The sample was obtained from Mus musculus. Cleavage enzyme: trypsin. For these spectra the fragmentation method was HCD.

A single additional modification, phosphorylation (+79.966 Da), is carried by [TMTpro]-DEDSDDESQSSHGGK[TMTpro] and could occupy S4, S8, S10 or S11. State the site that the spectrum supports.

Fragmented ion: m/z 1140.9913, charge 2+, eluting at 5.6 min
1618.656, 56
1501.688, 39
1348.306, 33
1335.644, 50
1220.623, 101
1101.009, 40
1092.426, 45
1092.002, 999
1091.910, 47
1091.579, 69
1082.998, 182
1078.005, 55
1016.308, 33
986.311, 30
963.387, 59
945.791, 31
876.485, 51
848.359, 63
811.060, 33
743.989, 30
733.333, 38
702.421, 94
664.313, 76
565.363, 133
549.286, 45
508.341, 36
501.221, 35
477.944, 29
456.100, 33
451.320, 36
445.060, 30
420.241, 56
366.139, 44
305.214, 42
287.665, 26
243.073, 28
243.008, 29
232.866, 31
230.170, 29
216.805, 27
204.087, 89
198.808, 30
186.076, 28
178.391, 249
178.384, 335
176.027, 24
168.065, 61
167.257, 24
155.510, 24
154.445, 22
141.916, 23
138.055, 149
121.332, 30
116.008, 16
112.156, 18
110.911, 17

Modification site S4, peptide [TMTpro]-DEDS[Phospho]DDESQSSHGGK[TMTpro]. y(8) at 1091.579, y(9) at 1220.623 and y(10) at 1335.644: consistent with S4, not with S8. The signal assigned to y(6) at 876.485, y(8) at 1091.579 and y(9) at 1220.623 is compatible with S4 and not with S10. Supporting ion data: y(6) at 876.485, y(8) at 1091.579 and y(9) at 1220.623. Fit: S4, not S11.

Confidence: very strong
Annotation: 1092.002 parent-98^2+, 565.363 y(3), 1220.623 y(9), 702.421 y(4), 664.313 b(3), 1091.579 y(8), 848.359 b(5)-98, 963.387 b(6)-98, 420.241 b(1), 1618.656 b(12)-98, 876.485 y(6), 1335.644 y(10), 1092.426 b(7)-98, 549.286 b(2), 305.214 tag ion, 733.333 b(4)-98, 508.341 y(2), 451.320 y(1)